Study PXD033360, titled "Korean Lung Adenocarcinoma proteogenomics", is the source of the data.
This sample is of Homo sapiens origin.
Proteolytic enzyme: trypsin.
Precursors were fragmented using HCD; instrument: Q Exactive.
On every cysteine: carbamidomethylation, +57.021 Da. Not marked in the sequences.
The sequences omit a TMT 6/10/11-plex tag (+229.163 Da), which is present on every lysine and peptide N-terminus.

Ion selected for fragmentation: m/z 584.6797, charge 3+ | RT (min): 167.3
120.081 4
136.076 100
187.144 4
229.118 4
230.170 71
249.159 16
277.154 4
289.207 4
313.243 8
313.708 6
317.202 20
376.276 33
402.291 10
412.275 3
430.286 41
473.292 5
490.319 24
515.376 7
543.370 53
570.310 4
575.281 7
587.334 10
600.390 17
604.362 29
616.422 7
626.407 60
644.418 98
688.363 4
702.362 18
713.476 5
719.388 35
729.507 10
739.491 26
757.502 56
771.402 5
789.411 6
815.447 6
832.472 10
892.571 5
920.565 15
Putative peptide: SLLTLYLDNNK 99%
Modified residues: only the fixed ones
Formula: C74[13C]8H136N16[15N]2O23
Explained intensity: 92%
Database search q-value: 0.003
Neutral mass: 1751.017 Da
Termini: one end was not made by the enzyme
Residues whose order the peaks leave open: none
Assignments: imm Y (136.076) | b4 (644.418) | cleaved tag (230.170) | b4-H2O (626.407) | b5 (757.502) | b3 (543.370) | b2 (430.286) | y4 (719.388) | y1 (376.276) | y3 (604.362) | b5-H2O (739.491) | y2 (490.319) | b1 (317.202) | y4-NH3 (702.362) | internal LY-CO (249.159) | b6 (920.565) | y5 (832.472) | a2 (402.291) | y3-NH3 (587.334) | a5 (729.507) | a4 (616.422) | a3 (515.376) | y5-NH3 (815.447) | y2-NH3 (473.292) | a6 (892.571) | internal LY (277.154) | a1 (289.207) | internal LD (229.118) | b2-H2O (412.275)